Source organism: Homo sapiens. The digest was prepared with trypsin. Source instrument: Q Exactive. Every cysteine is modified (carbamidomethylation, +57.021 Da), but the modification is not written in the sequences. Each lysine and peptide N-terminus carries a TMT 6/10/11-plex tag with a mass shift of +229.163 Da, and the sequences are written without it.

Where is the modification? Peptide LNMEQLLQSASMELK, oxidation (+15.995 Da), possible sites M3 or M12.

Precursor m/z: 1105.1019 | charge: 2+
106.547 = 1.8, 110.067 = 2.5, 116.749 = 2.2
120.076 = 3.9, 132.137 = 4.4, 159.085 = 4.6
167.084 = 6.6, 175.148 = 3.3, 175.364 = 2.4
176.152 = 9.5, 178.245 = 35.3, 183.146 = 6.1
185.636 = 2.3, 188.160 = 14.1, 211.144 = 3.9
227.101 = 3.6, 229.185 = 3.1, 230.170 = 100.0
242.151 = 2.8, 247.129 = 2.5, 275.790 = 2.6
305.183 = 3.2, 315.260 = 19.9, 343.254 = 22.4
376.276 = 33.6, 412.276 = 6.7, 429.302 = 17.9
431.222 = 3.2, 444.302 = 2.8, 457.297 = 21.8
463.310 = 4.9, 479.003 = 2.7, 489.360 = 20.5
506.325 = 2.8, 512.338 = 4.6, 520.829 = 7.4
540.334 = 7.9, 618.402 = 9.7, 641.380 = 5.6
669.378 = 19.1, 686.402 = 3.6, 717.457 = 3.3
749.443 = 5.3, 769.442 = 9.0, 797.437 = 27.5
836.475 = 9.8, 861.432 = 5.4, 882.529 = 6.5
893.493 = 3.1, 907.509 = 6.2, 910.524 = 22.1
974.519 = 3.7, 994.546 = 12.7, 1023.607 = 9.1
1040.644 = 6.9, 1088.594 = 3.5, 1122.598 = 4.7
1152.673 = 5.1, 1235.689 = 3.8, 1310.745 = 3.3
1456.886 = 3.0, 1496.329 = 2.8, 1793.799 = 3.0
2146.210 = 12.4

Localized to M3: LNM[+15.9949]EQLLQSASMELK. y5 at 836.475, y6 at 907.509 and y7 at 994.546: consistent with M3, not with M12.

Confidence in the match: 0.99
Assigned peaks: tag ion = 230.170; a1 = 315.260; b1 = 343.254; y1 = 376.276; a2 = 429.302; b2 = 457.297; y2 = 489.360; b3-CH4SO = 540.334; y3 = 618.402; b4-CH4SO = 669.378; y4 = 749.443; b5-CH4SO = 797.437; y5 = 836.475; b5 = 861.432; y6 = 907.509; b6-CH4SO = 910.524; b6 = 974.519; y7 = 994.546; b7-CH4SO = 1023.607; y8 = 1122.598; y9 = 1235.689